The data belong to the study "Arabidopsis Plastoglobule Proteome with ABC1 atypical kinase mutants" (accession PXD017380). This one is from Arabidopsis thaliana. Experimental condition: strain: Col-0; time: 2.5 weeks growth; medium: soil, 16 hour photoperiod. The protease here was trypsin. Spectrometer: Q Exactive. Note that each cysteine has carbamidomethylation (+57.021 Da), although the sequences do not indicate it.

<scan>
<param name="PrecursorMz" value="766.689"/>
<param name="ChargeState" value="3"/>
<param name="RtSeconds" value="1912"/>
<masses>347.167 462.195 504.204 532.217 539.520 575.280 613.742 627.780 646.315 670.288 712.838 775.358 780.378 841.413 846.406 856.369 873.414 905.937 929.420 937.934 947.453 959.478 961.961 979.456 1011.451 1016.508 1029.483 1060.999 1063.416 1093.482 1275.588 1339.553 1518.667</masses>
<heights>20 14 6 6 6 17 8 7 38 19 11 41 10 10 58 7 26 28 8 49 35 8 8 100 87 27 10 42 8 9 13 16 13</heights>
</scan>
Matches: {"LYM[Oxidation]EARPM[Oxidation]EEGLAEAIDDGR": "99%"}
PTMs: oxidation on M3 and oxidation on M8
Chemical formula: C95H152N26O36S2
Theoretical neutral mass: 2297.0304 Da
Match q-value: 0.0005
Protein's organism: Arabidopsis thaliana
Neutral mass: 2297.045 Da
Residues the ladder does not order: L1-Y2, A5-R6, P7-E10, D18-R20
What each peak is: y3 (347.167) | y4 (462.195) | y5 (575.280) | y6 (646.315) | y7 (775.358) | y8 (846.406) | y9 (959.478) | y10 (1016.508) | y14 (1518.667) | y16^2+ (873.414) | y17^2+ (937.934) | y18^2+ (1011.451) | b6 (780.378) | b11 (1339.553) | b11^2+ (670.288) | y16-64^2+ (841.413) | y17-64^2+ (905.937) | y17-17^2+ (929.420) | y18-64^2+ (979.456)